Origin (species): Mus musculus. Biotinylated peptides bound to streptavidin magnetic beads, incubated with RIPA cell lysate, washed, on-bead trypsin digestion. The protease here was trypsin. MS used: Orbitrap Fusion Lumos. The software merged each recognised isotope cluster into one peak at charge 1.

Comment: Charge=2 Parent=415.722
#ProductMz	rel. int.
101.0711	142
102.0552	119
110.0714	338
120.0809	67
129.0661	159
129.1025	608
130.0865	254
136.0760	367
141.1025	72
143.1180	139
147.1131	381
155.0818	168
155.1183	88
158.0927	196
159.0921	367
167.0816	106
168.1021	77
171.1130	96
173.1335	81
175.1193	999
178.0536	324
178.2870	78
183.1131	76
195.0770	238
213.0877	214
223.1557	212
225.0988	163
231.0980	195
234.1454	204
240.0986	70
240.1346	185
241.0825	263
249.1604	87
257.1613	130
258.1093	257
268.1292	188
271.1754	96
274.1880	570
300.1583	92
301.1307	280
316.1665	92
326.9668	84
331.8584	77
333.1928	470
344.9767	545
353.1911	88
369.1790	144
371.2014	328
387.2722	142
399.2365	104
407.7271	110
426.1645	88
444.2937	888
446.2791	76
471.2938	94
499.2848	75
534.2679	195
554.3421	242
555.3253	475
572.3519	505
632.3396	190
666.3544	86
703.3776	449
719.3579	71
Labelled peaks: 175.1193 y1, 274.1880 y2, 387.2722 y3, 444.2937 y4, 572.3519 y5, 158.0927 y1-17, 257.1613 y2-17, 555.3253 y5-17, 241.0825 b2-18, 426.1645 b4-18, 102.0552 a1, 231.0980 a2, 101.0711 immonium Q
Hits:
1) EEQGLVR, 99%
Mods: none | Formula: C34H59N11O13 | Theoretical neutral mass: 829.4294 Da | Matched intensity: 33% | Bonds covered: 5 of 6 | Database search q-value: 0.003 | From protein: rRNA-processing protein UTP23 homolog (Utp23, Q9CX11) | Protein's organism: Mus musculus